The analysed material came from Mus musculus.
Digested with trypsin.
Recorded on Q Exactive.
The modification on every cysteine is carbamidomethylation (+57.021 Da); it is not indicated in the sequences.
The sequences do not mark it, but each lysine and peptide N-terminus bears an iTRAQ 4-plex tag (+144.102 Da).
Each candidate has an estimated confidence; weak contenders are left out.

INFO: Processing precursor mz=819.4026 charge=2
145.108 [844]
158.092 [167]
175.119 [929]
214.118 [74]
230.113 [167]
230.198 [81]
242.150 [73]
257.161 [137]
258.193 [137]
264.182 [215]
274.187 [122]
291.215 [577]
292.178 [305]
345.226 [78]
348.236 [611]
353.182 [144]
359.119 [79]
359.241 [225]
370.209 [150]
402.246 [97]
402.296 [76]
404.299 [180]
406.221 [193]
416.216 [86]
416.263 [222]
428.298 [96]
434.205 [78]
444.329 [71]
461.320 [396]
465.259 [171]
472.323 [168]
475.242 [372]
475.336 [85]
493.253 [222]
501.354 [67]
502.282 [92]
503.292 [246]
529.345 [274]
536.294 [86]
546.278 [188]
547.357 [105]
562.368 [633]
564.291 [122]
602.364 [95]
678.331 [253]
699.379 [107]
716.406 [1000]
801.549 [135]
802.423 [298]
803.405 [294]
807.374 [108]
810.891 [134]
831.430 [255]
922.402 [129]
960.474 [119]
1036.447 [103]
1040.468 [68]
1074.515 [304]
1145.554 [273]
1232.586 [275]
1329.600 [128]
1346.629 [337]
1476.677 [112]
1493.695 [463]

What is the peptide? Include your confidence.
* FNSANEDNVTQVR (confident)

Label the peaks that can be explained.
| m/z | ion |
|---|---|
| 716.406 | y(6)+ |
| 175.119 | y(1)+ |
| 145.108 | tag ion |
| 475.242 | b(3)-H2O+ |
| 1346.629 | y(12)+ |
| 292.178 | b(1)+ |
| 1074.515 | y(9)+ |
| 1232.586 | y(11)+ |
| 1145.554 | y(10)+ |
| 831.430 | y(7)+ |
| 678.331 | b(5)+ |
| 503.292 | y(4)+ |
| 493.253 | b(3)+ |
| 264.182 | a(1)+ |
| 406.221 | b(2)+ |
| 546.278 | b(4)-H2O+ |
| 465.259 | a(3)+ |
| 158.092 | y(1)-NH3+ |
| 230.113 | internal TQ |
| 257.161 | y(2)-NH3+ |
| 810.891 | p-NH3++ |
| 922.402 | b(7)+ |
| 1329.600 | y(12)-NH3+ |
| 564.291 | b(4)+ |
| 274.187 | y(2)+ |
| 960.474 | y(8)+ |
| 807.374 | b(6)+ |
| 699.379 | y(6)-NH3+ |
| 1036.447 | b(8)+ |
| 402.246 | y(3)+ |
| 602.364 | y(5)+ |
| 416.216 | y(7)++ |
| 536.294 | a(4)+ |
| 359.119 | internal NED |
| 214.118 | internal NV |

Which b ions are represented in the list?
b1, b2, b3, b4, b5, b6, b7 and b8.

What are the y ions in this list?
y1, y2, y3, y4, y5, y6, y7, y8, y9, y10, y11 and y12.

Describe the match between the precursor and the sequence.
The calculated m/z comes out at 819.4036, for an error of -1.3 ppm.

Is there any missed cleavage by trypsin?
Missed cleavages: none.